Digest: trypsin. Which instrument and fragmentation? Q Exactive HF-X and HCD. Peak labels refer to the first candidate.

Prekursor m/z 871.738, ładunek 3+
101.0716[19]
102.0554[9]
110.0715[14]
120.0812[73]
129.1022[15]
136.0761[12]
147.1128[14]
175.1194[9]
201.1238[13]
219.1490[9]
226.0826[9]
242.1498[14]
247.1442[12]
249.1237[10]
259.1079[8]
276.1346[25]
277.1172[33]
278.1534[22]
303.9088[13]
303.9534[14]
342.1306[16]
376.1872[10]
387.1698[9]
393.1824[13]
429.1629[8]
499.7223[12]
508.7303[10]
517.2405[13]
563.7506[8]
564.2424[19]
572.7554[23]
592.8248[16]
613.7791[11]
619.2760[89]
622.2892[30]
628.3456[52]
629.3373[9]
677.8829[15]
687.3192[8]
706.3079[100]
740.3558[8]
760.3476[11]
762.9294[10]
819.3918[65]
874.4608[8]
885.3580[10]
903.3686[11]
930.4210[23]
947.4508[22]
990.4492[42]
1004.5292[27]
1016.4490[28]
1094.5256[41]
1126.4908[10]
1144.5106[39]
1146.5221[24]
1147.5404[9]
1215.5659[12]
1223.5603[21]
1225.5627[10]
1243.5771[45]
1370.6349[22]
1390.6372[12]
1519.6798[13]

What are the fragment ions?
y6+ 706.3079
y5+ 619.2760
Imm-F 120.0812
y7+ 819.3918
b10+ 1243.5771
y9+ 1094.5256
b9+ 1144.5106
int. FE 277.1172
b10++ 622.2892
b8+ 1016.4490
int. FQ 276.1346
y8-NH3+ 930.4210
b9++ 572.7554
y8+ 947.4508
y11+ 1370.6349
y2+ 278.1534
y10+ 1223.5603
Imm-Q 101.0716
b9-NH3++ 564.2424
int. PED 342.1306
y1-H2O+ 129.1022
y1+ 147.1128
int. LQ 242.1498
y3+ 393.1824
int. LS 201.1238
b12+ 1519.6798
b11+ 1390.6372
b8-H2O++ 499.7223
int. VF 247.1442
b7+ 903.3686
b12++ 760.3476
b10-NH3++ 613.7791
int. VFE 376.1872
b7-H2O+ 885.3580
int. FE-CO 249.1237
b8++ 508.7303
b10-H2O+ 1225.5627
b9-H2O+ 1126.4908
a1+ 102.0554
b2-H2O+ 226.0826
int. VF-CO 219.1490
b11-NH3++ 687.3192
int. FE-H2O 259.1079
int. SPED 429.1629
b9-H2O++ 563.7506

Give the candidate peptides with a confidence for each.
ENEMRENLQVFEFQLSPEDMK
Probability: 0.99

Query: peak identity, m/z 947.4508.
The ion observed at m/z 947.4508 is y8+. It represents the last 8 residues (QLSPEDMK), charge 1+.

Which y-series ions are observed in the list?
y1, y2, y3, y5, y6, y7, y8, y9, y10 and y11.

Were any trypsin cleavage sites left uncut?
1 (after R5).